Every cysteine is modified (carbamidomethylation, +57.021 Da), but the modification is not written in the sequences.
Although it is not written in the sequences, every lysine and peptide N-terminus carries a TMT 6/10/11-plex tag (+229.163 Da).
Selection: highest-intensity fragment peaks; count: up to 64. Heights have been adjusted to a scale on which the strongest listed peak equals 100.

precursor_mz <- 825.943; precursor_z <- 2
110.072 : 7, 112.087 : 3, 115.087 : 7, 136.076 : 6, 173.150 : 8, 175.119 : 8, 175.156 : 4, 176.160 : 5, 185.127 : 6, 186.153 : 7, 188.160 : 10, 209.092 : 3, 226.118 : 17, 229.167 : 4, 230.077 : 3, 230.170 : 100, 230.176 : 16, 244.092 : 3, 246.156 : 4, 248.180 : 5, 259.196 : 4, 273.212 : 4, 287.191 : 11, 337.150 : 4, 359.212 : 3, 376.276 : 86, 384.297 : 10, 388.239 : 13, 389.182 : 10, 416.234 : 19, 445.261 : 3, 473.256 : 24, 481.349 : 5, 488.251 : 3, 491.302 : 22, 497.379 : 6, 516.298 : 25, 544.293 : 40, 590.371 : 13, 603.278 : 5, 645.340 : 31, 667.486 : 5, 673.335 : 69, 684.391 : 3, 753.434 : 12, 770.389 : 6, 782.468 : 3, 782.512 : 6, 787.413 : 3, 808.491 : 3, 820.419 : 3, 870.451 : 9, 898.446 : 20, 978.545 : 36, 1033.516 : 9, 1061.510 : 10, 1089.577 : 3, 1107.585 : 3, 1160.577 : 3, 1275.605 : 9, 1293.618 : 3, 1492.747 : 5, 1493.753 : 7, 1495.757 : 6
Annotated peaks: 230.170 tag ion; 376.276 y1; 673.335 b5; 544.293 b4; 978.545 y6; 645.340 a5; 516.298 a4; 473.256 b3; 491.302 y2; 898.446 b7; 416.234 b2; 226.118 int(PQ); 388.239 a2; 590.371 y3; 753.434 y4; 287.191 b1; 389.182 int(PQY); 1061.510 b8; 1275.605 b10; 1033.516 a8; 870.451 a7; 136.076 imm. Y; 770.389 b6; 603.278 int(PQYVD); 259.196 a1; 488.251 int(PQYV); 1160.577 b9; 1089.577 y7-18; 445.261 a3; 1107.585 y7
Best match: GEGAEPQYVDK [high, 99%]
Calculated monoisotopic mass: 1649.8666 Da
Matched intensity: 77%
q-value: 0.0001
Protein's organism: Homo sapiens
Neutral mass: 1649.871 Da
Residues the ladder does not order: none

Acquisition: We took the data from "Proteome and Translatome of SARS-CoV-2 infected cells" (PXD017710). The material is from Homo sapiens. The sample: run type: fraction series; material: cells; fraction: 1. Digested with trypsin. Fragmentation: HCD; instrument: Q Exactive HF.